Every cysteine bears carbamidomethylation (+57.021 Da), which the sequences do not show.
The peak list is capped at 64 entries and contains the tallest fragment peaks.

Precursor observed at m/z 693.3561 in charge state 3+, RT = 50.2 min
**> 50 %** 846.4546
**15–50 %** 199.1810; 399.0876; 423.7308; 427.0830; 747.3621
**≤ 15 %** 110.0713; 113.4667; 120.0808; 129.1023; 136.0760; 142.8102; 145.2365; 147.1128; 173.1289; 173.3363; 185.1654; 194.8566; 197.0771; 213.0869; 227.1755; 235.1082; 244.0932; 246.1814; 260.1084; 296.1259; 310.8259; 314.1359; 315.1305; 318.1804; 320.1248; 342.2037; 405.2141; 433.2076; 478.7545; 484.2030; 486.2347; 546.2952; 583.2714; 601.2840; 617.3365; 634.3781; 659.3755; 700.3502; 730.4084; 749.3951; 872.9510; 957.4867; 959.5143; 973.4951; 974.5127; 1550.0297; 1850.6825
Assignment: LIDFGIAN[Deamidated]QMQPDTTSVVK 55%; alternatively LIDFGIANQ[Deamidated]MQPDTTSVVK 45%
These differ only in where the modification sits.
From protein: Dual specificity protein kinase TTK (TTK, P33981)
Ion assignments, taking the likeliest candidate: 120.0808 (Imm-F), 129.1023 (y1-H2O), 147.1128 (y1), 173.1289 (y3^2+), 199.1810 (a2), 213.0869 (internal PD), 227.1755 (b2), 244.0932 (internal N[Deamidated]Q), 246.1814 (y2), 260.1084 (internal QM), 296.1259 (internal PDT-H2O), 314.1359 (internal PDT), 315.1305 (internal AN[Deamidated]Q), 318.1804 (internal FGI), 320.1248 (internal DFG), 342.2037 (b3), 423.7308 (y8^2+), 433.2076 (internal IDFG), 478.7545 (y9-H2O^2+), 546.2952 (b5), 601.2840 (internal PDTTSV), 634.3781 (y6), 659.3755 (b6), 730.4084 (b7), 749.3951 (y7), 846.4546 (y8), 957.4867 (y9-NH3), 973.4951 (b9), 974.5127 (y9)

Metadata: The sample was sourced from Homo sapiens. The digest was prepared with trypsin. MS/MS fragmentation: HCD.